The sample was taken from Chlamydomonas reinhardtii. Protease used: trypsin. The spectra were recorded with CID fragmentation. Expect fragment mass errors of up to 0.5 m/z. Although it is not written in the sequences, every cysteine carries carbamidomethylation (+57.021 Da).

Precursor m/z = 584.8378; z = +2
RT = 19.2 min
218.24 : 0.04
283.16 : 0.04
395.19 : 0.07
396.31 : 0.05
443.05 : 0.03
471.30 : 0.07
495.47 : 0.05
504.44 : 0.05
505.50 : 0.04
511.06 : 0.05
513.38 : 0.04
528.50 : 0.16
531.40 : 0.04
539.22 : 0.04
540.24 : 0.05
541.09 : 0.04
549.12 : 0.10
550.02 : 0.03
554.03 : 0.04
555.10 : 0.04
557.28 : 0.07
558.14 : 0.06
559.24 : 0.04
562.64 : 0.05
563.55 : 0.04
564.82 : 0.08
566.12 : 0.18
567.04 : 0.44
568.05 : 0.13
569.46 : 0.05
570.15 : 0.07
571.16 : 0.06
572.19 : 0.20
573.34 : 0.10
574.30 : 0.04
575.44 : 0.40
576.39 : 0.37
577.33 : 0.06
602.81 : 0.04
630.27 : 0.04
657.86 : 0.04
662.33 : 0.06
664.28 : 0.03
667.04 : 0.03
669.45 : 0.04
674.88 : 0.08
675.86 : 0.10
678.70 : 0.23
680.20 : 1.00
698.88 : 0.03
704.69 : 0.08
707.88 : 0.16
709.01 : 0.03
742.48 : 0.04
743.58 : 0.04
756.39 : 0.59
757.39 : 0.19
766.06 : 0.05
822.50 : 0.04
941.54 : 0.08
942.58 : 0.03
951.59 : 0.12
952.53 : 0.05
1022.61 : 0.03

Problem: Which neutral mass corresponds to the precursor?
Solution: 1167.661 Da = 2 × (m/z − 1.00728).

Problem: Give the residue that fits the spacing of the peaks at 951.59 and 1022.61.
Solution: For a gap of 71.02, the match is alanine (A), with residue mass 71.04.

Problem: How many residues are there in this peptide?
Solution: 11 residues in total.

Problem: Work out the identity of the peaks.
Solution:
| m/z | ion |
|---|---|
| 218.24 | y2 +AK |
| 531.40 | y5 +AIE |
| 756.39 | y7 +PQ |
| 941.54 | y9 +GK |
| 528.50 | y10(2+) +N |
| 822.50 | b8 |
| 951.59 | b9 +E |
| 1022.61 | b10 +A |
| 513.38 | y5-18 |
| 395.19 | b4-18 |
| 575.44 | parent-18(2+) |
| 757.39 | y7 13C |
| 942.58 | y9 13C |
| 952.53 | b9 13C |

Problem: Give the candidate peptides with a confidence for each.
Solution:
1. INGKPQAIEAK | 99%

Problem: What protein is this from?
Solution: Photosystem II reaction center Psb28 protein (CHLRE_10g440450v5, A8III5), residues 105 to 115.

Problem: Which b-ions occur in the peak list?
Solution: b8, b9 and b10.

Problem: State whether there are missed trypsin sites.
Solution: Count: 0.